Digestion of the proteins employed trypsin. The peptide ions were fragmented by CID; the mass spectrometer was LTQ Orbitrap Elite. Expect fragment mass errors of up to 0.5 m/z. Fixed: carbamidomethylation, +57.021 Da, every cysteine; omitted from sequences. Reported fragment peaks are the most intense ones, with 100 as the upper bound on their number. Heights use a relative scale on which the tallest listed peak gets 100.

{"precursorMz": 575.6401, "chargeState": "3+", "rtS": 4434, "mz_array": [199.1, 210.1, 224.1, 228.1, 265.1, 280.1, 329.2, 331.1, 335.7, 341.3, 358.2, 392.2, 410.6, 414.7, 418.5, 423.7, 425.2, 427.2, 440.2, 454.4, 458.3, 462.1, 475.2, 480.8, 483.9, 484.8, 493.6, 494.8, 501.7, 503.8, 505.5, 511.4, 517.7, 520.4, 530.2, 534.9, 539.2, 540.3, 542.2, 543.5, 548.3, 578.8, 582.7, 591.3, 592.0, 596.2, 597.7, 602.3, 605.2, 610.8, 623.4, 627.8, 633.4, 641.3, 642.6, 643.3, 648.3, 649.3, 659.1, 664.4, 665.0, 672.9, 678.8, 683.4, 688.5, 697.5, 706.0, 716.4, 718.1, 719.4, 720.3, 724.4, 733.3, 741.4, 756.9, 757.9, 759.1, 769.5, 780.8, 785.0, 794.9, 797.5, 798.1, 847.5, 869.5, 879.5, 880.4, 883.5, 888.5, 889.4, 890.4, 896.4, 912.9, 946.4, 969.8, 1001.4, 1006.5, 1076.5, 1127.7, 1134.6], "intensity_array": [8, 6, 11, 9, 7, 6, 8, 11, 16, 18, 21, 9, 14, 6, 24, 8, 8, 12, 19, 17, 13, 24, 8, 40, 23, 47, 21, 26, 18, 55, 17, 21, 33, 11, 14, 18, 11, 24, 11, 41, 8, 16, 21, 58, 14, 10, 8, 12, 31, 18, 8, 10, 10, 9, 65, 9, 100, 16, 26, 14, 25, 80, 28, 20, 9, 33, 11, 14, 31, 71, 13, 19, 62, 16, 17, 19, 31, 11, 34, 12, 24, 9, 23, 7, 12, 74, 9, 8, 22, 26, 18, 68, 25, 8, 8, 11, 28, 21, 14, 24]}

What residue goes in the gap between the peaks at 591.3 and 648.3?
The step is 57.0; glycine (G) has residue mass 57.0 and matches it.

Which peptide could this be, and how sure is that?
#1 LLNIQTYCAGPAYLK - 0.99

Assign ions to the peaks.
648.3,y6
879.5,y8
719.4,y7
733.3,b13++
591.3,y5
503.8,b8++
1006.5,b8
1134.6,b10
683.4,b6
440.2,y8++
341.3,b3
649.3,y6 M+1
720.3,y7 M+1
880.4,y8 M+1
199.1,a2
423.7,b7++
414.7,b7-H2O++

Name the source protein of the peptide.
Carboxypeptidase N subunit 2 (CPN2, P22792), residues 417 to 431.